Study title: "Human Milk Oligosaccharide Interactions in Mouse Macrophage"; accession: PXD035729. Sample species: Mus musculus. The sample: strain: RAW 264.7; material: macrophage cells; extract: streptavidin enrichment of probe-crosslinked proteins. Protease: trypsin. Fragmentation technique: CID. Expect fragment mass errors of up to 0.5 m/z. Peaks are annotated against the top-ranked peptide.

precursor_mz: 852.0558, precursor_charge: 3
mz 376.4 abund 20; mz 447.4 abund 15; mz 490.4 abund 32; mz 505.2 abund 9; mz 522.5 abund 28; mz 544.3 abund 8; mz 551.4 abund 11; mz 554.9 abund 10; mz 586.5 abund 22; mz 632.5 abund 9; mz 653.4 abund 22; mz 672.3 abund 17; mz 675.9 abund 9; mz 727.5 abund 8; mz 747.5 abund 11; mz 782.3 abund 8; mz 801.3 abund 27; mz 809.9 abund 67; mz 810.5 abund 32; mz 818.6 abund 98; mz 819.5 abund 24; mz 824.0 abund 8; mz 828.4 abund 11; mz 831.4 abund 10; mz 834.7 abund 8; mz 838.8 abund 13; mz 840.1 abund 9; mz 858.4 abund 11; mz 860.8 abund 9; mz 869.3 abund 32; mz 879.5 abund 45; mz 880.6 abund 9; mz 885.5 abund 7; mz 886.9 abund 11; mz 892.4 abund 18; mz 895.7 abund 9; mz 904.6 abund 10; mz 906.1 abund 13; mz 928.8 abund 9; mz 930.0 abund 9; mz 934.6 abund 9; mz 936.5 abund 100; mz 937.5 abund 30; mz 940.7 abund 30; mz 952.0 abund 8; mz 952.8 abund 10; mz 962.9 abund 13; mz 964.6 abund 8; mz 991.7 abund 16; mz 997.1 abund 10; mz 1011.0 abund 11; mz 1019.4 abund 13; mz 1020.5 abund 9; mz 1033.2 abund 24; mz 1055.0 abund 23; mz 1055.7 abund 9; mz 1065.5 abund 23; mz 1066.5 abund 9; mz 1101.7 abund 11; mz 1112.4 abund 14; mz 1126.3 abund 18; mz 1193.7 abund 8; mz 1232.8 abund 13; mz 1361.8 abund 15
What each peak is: 490.4 -> y(3); 653.4 -> y(4); 782.3 -> y(5); 879.5 -> y(6); 936.5 -> y(7); 1065.5 -> y(8); 1193.7 -> y(9); 727.5 -> y(11)^2; 869.3 -> y(13)^2; 904.6 -> y(14)^2; 522.5 -> b(2); 747.5 -> b(4); 818.6 -> b(5); 1101.7 -> b(7); 1232.8 -> b(8); 1361.8 -> b(9); 809.9 -> b(11)^2; 838.8 -> b(12)^2; 886.9 -> b(13)^2; 1033.2 -> b(15)^2; 1126.3 -> b(16)^2; 819.5 -> b(5) isotope; 880.6 -> y(6) isotope; 937.5 -> y(7) isotope; 1066.5 -> y(8) isotope
What it could be: {"[+229.1629]-YEPQAPWMEQEGPEYWER": "99%"}
Modifications: a TMT 6/10/11-plex tag on the N-terminus
Chemical formula: C114[13C]4H161N26[15N]O35S
Calculated monoisotopic mass: 2553.1474 Da
Mass error: -0.7 ppm
Matched intensity: 57%
Bond coverage: 13 of 17
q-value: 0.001
Order taken from the database: Y1-E2, P3-Q4, P6-W7, E17-R18